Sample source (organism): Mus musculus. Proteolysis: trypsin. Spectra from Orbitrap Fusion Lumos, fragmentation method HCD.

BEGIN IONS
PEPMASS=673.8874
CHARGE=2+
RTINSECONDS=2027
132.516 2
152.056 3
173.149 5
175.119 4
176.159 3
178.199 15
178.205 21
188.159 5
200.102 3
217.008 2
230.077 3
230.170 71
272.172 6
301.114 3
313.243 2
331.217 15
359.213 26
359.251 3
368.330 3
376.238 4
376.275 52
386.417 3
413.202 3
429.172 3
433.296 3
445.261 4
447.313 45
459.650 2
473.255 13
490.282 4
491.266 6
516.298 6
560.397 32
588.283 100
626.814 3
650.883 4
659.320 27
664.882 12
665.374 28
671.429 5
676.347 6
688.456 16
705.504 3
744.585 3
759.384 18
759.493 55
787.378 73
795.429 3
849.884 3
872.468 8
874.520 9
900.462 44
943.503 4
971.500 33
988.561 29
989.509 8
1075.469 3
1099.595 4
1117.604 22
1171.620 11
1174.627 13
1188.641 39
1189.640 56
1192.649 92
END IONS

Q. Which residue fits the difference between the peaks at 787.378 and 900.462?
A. With a residue mass of 113.084, leucine or isoleucine (L/I) matches the gap of 113.084.

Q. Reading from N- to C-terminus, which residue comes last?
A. Residue: lysine (K).

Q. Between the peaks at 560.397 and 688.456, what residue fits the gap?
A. The observed gap, 128.059, agrees with the residue mass of glutamine (Q), 128.059.

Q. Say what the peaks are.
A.
376.275	y1 +K(tmt)
447.313	y2 +A
560.397	y3 +L
688.456	y4 +Q
759.493	y5 +A
874.520	y6 +D
988.561	y7 +N
359.213	b1 +(tmt)-E
473.255	b2 +N
588.283	b3 +D
659.320	b4 +A
787.378	b5 +Q
900.462	b6 +L
971.500	b7 +A
359.251	y1-17
671.429	y4-17
331.217	a1
445.261	a2
759.384	a5
872.468	a6
943.503	a7
664.882	precursor-18^2
665.374	precursor-17^2
200.102	internal AQ
230.077	internal ND
301.114	internal NDA
429.172	internal NDAQ
230.170	whole tag

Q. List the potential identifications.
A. (tmt)-ENDAQLAK(tmt)
P(correct): 0.99
Could also be: none close

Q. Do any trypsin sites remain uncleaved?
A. No, none.

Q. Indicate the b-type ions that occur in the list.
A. b1, b2, b3, b4, b5, b6 and b7.

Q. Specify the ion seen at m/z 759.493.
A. Ion: y5. m/z: 759.493. Corresponds to the last 5 residues (AQLAK), charge 1+.